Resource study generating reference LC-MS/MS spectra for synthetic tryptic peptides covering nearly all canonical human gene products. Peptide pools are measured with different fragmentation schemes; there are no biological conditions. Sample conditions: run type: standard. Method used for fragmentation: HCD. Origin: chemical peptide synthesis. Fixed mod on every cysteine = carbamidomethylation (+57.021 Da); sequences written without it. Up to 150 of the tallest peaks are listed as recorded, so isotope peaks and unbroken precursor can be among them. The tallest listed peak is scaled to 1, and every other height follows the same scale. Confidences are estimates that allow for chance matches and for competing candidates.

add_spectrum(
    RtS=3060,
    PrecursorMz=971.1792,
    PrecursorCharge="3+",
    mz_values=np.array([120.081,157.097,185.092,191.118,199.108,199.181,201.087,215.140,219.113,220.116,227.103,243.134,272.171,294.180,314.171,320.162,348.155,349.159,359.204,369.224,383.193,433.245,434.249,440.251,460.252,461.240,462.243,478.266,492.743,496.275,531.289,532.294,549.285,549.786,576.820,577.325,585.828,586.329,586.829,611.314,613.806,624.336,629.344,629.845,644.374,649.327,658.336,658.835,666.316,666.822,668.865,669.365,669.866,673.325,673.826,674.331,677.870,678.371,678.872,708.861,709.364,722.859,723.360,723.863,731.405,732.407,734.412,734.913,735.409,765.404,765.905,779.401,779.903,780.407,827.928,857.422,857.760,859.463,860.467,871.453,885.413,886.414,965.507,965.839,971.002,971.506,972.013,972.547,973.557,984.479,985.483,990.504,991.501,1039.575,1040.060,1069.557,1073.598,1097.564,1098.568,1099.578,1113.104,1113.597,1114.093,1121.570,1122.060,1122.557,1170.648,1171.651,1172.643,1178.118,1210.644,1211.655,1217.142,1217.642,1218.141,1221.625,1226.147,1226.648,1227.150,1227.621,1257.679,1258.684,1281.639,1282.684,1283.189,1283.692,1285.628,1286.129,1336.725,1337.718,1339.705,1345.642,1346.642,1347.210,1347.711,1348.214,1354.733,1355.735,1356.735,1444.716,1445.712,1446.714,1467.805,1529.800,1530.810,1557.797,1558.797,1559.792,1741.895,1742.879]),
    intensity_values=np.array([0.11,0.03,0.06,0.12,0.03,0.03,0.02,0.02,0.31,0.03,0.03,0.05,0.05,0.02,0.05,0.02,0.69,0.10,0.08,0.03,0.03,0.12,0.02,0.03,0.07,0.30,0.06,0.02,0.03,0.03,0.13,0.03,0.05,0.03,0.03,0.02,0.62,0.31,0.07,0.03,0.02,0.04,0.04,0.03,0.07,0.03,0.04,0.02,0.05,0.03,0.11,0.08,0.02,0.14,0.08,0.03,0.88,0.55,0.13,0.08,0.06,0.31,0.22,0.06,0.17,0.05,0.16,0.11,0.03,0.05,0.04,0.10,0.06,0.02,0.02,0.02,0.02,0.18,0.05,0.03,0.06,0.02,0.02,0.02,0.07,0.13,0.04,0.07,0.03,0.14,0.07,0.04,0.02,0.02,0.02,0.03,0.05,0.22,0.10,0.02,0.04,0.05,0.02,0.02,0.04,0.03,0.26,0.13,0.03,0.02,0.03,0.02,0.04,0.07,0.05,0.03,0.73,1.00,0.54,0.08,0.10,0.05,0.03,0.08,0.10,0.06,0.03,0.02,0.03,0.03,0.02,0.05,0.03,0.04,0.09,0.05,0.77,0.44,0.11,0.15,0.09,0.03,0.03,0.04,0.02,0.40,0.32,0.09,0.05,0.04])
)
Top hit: FAELPEFRPEEVLPSPTLQSLATSPR
Conf.: confident, 99%
Chemical formula: C132H207N33O41; Bond coverage: 19 of 25; Residues the ladder does not order: F1-A2, P5-E6, P9-E11, T17-L18, P25-R26
Annotation: 120.081 Imm-F | 157.097 int(PS-CO) | 185.092 int(PS) | 191.118 a2 | 199.108 int(PT) | 201.087 int(AE) | 215.140 int(TL) | 219.113 b2 | 220.116 b2 isotope | 227.103 int(PE) | 243.134 int(EL) | 272.171 y2 | 314.171 int(AEL) | 320.162 a3 | 348.155 b3 | 349.159 b3 isotope | 359.204 y3 | 383.193 int(PSPT) | 433.245 a4 | 434.249 a4 isotope | 440.251 int(PTLQ) | 460.252 y4 | 461.240 b4 | 462.243 b4 isotope | 478.266 y9-NH3 2+ | 496.275 int(PSPTL) | 531.289 y5 | 532.294 y5 isotope | 576.820 y11-H2O 2+ | 577.325 y11-H2O 2+ isotope | 585.828 y11 2+ | 586.329 y11 2+ isotope | 586.829 y11 2+ 2nd isotope | 624.336 int(PSPTLQ) | 629.344 y12 2+ | 629.845 y12 2+ isotope | 644.374 y6 | 668.865 y13-H2O 2+ | 669.365 y13-H2O 2+ isotope | 669.866 y13-H2O 2+ 2nd isotope | 673.325 b11 2+ | 673.826 b11 2+ isotope | 674.331 b11 2+ 2nd isotope | 677.870 y13 2+ | 678.371 y13 2+ isotope | 678.872 y13 2+ 2nd isotope | 722.859 b12 2+ | 723.360 b12 2+ isotope | 723.863 b12 2+ 2nd isotope | 731.405 y7 | 732.407 y7 isotope | 734.412 y14 2+ | 734.913 y14 2+ isotope | 735.409 y14 2+ 2nd isotope | 779.401 b13 2+ | 779.903 b13 2+ isotope | 780.407 b13 2+ 2nd isotope | 827.928 b14 2+ | 859.463 y8 | 860.467 y8 isotope | 965.507 p-NH3 3+ | 965.839 p-NH3 3+ isotope | 990.504 b8 | 991.501 b8 isotope | 1039.575 y19 2+ | 1073.598 y10 | 1113.104 y20 2+ | 1113.597 y20 2+ isotope | 1114.093 y20 2+ 2nd isotope | 1170.648 y11 | 1171.651 y11 isotope | 1217.142 y22-H2O 2+ | 1217.642 b22-H2O 2+ | 1218.141 b22-H2O 2+ isotope | 1226.147 y22 2+ | 1226.648 y22 2+ isotope | 1227.150 y22 2+ 2nd isotope | 1257.679 y12 | 1258.684 y12 isotope | 1282.684 y23 2+ | 1283.189 y23 2+ isotope | 1283.692 y23 2+ 2nd isotope | 1336.725 y13-H2O | 1337.718 y13-H2O isotope | 1345.642 b11 | 1346.642 b11 isotope | 1347.210 y24 2+ | 1347.711 y24 2+ isotope | 1348.214 y24 2+ 2nd isotope | 1354.733 y13 | 1355.735 y13 isotope | 1356.735 y13 2nd isotope | 1444.716 b12 | 1445.712 b12 isotope | 1446.714 b12 2nd isotope | 1467.805 y14 | 1529.800 a13 | 1530.810 a13 isotope | 1557.797 b13 | 1558.797 b13 isotope | 1559.792 b13 2nd isotope | 1741.895 b15